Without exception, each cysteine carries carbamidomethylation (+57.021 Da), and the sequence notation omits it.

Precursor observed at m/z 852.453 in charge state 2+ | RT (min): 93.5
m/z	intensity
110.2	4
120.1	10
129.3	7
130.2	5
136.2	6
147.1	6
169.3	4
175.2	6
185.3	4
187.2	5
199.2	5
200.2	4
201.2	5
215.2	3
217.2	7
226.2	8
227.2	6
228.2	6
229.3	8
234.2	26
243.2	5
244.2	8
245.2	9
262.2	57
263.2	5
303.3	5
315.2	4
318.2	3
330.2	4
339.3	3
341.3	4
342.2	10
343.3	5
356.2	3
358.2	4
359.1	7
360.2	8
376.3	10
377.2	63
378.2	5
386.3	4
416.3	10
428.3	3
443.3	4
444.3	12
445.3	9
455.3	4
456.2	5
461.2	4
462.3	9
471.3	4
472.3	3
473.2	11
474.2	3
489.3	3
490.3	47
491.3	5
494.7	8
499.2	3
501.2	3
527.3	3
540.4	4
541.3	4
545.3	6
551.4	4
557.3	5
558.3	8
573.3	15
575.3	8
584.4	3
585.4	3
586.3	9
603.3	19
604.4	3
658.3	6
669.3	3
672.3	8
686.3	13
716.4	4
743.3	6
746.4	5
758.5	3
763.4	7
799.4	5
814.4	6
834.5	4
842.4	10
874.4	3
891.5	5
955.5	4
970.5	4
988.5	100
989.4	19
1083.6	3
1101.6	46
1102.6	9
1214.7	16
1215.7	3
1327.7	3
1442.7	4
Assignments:
  120.1 imm. F
  147.1 y1
  234.2 a2
  244.2 b2-18
  245.2 b2-17
  262.2 b2
  303.3 y3
  359.1 b3-18
  360.2 b3-17
  377.2 b3
  378.2 b3 M+1
  416.3 y4
  462.3 a4
  473.2 b4-17
  474.2 b4-17 M+1
  490.3 b4
  491.3 b4 M+1
  494.7 y8^2
  527.3 y5-18
  545.3 y5
  575.3 a5
  585.4 b5-18
  586.3 b5-17
  603.3 b5
  604.4 b5 M+1
  716.4 b6
  746.4 y6-17
  763.4 y6
  874.4 y7-17
  891.5 y7
  970.5 y8-18
  988.5 y8
  989.4 y8 M+1
  1083.6 y9-18
  1101.6 y9
  1102.6 y9 M+1
  1214.7 y10
  1215.7 y10 M+1
  1327.7 y11
  1442.7 y12
Peptide: NFDLILPQW(diox)ELGVK - fairly high
Order taken from the database: N1-F2, G12-V13

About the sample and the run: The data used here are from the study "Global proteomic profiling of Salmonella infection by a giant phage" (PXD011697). The sample analysed here came from Salmonella phage SPN3US. Conditions of this sample: material: cells; medium: M9CA medium with glucose. Proteolysis was carried out with trypsin. Instrument = Orbitrap Fusion Lumos. Fragment masses are of low resolution, good to about 0.5 m/z.